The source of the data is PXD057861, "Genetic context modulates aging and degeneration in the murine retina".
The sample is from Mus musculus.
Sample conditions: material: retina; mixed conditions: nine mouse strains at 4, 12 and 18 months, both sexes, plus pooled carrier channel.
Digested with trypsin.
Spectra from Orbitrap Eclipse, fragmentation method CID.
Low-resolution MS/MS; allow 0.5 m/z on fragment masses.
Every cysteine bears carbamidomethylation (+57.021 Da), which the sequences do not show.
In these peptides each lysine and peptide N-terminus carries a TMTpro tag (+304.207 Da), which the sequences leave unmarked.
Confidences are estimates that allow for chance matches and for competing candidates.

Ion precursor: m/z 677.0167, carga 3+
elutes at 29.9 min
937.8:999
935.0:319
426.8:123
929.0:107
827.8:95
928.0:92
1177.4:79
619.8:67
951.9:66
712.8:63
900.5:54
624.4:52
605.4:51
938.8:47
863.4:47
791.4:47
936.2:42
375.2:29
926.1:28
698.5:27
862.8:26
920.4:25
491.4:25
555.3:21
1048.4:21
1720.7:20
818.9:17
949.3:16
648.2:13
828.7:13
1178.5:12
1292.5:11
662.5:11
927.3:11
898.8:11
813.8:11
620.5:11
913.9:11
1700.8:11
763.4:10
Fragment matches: y3 +AER = 375.2, y5 +TE = 605.4, y7 +GE = 791.4, y8 +E = 920.4, y9 +Q = 1048.4, y10 +E = 1177.4, y11 +D = 1292.5, b2++ +KD = 426.8, b3++ +E = 491.4, b4++ +Q = 555.3, b5++ +E = 619.8, b7++ +GE = 712.8, b9++ +TE = 827.8, b10++ +A = 863.4, b11++ +E = 928.0, y10 isotope = 1178.5
Proposed sequence: KDEQEGETEAER
Certainty: near certain
Alternative assignments: nothing close
Modified residues: only the fixed ones
Elemental formula: C71[13C]14H139N19[15N]4O33
Calculated monoisotopic mass: 2028.0257 Da
Error: +1.3 ppm
Share of listed intensity explained: 30%
Source protein: Sodium/potassium/calcium exchanger 1 (Slc24a1, Q91WD8)
Observed mass: 2028.028 Da
Order not fixed by the main ion series: G6-E7, T8-E9